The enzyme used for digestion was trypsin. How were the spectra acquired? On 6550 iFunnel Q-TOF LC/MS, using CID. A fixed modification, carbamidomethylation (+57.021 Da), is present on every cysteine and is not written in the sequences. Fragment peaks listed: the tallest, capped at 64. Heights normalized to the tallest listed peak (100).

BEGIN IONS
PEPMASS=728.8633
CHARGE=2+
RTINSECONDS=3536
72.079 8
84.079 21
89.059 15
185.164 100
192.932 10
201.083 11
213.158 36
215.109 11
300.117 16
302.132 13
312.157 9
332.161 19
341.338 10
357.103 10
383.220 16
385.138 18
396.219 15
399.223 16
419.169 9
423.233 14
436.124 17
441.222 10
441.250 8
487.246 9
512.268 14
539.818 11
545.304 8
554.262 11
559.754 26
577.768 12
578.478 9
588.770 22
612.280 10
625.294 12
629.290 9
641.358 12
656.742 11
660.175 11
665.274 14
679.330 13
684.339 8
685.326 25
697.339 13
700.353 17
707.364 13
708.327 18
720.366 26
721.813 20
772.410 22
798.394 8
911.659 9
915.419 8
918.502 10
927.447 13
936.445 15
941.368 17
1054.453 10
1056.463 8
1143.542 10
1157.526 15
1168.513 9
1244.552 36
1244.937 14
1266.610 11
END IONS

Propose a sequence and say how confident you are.
VLSTEEIDEHLTA
Match confidence: 0.99

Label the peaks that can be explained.
72.079 [imm. V], 185.164 [a2], 213.158 [b2], 423.233 [y4-H2O], 441.250 [y4], 512.268 [b5-H2O], 679.330 [y12++], 684.339 [b12++], 685.326 [y6], 772.410 [b7], 798.394 [y7], 927.447 [y8], 1157.526 [y10], 1244.552 [y11], 1266.610 [b11]

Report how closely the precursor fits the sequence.
m/z (calc) = 728.8619; error = +1.9 ppm.